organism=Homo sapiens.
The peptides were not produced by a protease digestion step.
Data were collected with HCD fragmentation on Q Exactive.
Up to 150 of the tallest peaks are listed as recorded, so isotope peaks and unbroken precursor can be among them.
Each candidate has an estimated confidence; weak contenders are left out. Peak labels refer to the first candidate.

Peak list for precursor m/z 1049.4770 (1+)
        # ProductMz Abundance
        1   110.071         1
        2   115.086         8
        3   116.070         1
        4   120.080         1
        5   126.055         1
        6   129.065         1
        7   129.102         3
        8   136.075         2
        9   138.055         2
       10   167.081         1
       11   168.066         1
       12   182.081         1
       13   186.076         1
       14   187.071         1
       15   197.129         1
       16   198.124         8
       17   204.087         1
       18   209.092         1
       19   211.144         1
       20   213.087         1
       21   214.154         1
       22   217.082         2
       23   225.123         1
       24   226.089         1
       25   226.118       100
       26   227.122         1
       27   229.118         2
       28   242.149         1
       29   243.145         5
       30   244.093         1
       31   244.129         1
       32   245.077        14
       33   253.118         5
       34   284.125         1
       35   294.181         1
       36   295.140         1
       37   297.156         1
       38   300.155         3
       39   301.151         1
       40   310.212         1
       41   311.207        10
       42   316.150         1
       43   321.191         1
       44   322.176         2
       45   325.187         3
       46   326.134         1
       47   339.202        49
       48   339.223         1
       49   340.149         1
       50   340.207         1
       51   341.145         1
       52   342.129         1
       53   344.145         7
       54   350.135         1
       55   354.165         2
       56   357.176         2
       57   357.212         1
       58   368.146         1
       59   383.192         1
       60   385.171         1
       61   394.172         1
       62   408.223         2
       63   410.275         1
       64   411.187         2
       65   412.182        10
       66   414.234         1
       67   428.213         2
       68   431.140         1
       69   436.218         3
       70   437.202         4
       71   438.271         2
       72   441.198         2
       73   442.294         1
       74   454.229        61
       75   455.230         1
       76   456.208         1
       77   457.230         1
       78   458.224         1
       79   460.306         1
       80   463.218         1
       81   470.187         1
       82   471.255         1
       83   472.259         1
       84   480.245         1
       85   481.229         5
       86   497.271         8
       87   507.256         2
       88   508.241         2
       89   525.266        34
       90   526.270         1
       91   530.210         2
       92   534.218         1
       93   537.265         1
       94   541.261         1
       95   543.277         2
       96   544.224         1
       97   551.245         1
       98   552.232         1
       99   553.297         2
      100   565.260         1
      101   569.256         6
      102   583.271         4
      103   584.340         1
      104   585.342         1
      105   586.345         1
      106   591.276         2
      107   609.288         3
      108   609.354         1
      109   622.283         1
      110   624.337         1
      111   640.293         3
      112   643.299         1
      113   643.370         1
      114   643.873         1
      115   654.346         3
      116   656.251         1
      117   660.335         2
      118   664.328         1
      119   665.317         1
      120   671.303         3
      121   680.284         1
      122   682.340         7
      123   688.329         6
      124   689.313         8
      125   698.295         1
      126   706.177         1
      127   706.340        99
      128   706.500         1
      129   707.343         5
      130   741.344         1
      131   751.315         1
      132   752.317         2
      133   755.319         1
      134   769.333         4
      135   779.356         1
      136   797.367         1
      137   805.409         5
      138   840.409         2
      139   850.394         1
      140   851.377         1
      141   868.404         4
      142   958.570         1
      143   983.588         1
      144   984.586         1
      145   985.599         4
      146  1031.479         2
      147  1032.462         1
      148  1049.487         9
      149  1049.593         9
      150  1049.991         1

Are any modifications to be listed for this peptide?
No modification to report.

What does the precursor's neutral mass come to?
From (m/z − 1.00728) × 1 we get 1048.470 Da.

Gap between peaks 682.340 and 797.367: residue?
The difference is 115.027, which corresponds to aspartate (D), residue mass 115.027.

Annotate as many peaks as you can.
136.075 immonium Y; 182.081 y1; 217.082 a2; 245.077 b2; 253.118 y2; 300.155 internal IDA; 316.150 a3; 325.187 internal VPQ; 339.202 internal PQI; 340.207 internal PQI 13C; 344.145 b3; 350.135 y3-H2O; 357.176 internal QID; 368.146 y3; 428.213 internal QIDA; 438.271 internal VPQI; 441.198 b4; 454.229 internal EVPQ; 455.230 internal EVPQ 13C; 463.218 y4-H2O; 481.229 y4; 525.266 internal PQIDA; 526.270 internal PQIDA 13C; 541.261 a5; 551.245 b5-H2O; 552.232 b5-NH3; 569.256 b5; 591.276 y5-H2O; 609.288 y5; 654.346 a6; 664.328 b6-H2O; 665.317 b6-NH3; 682.340 b6; 688.329 y6-H2O; 689.313 y6-NH3; 706.340 y6; 707.343 y6 13C; 779.356 b7-H2O; 797.367 b7; 805.409 y7; 840.409 a8; 850.394 b8-H2O; 851.377 b8-NH3; 868.404 b8

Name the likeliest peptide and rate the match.
#1 DEVPQIDAY (almost certain)

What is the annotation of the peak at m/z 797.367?
Ion: b7. m/z: 797.367. Corresponds to the first 7 residues (DEVPQID), charge 1+.